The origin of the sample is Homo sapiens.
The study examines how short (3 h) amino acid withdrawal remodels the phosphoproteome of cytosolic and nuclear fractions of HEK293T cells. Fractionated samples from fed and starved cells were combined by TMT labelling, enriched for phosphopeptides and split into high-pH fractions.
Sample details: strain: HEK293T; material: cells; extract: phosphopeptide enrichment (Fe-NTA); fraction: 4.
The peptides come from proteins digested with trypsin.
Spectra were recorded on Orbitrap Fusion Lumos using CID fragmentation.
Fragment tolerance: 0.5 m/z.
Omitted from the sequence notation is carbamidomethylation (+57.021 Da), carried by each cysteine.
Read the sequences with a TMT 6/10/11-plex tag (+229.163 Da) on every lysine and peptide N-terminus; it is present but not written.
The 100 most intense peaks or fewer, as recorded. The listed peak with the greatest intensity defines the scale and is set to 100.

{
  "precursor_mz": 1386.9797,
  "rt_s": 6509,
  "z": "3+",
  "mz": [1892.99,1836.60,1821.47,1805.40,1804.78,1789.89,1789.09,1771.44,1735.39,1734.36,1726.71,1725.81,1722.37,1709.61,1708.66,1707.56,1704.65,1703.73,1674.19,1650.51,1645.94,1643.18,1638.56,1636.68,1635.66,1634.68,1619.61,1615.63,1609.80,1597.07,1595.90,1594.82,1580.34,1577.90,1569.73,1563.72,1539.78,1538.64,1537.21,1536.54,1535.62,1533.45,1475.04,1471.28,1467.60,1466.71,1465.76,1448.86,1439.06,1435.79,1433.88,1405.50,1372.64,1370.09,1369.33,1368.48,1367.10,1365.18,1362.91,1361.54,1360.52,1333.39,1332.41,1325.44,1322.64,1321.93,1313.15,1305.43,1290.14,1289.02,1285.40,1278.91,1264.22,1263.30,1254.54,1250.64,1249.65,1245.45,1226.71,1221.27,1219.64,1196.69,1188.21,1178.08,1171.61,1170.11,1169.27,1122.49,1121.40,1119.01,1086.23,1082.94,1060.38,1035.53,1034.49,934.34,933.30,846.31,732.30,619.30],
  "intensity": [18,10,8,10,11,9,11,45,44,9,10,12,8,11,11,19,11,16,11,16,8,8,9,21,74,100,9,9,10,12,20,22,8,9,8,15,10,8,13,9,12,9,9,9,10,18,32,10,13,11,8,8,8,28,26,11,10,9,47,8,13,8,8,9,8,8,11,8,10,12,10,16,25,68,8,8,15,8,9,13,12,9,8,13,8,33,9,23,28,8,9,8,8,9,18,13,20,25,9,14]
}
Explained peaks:
mz,ion
619.30,y3
732.30,y4
846.31,y5
933.30,y6
1034.49,y7
1121.40,y8
1249.65,y9
1465.76,y11
1594.82,y12
1707.56,y13
1169.27,y19++
1219.64,y20++
1263.30,y21++
1369.33,y23++
1789.09,y30++
1535.62,b11
1634.68,b12
1170.11,b19++
1226.71,b20++
1433.88,y24-H2O++
934.34,y6 13C
1035.53,y7 13C
1122.49,y8 13C
1250.64,y9 13C
1466.71,y11 13C
1595.90,y12 13C
1635.66,b12 13C
1708.66,y13 13C
Possible peptides: {"EGS(+79.97)AFEDDDM(+15.99)LVSTTTSNLLLESEQSTSNLNEK": "95%"}
Precursor error: +1.1 ppm; Bond coverage: 17 of 32; Species: Homo sapiens; Residues whose order the peaks leave open: E1-S3, A4-M10, T15-L19, S23-E24, N31-K33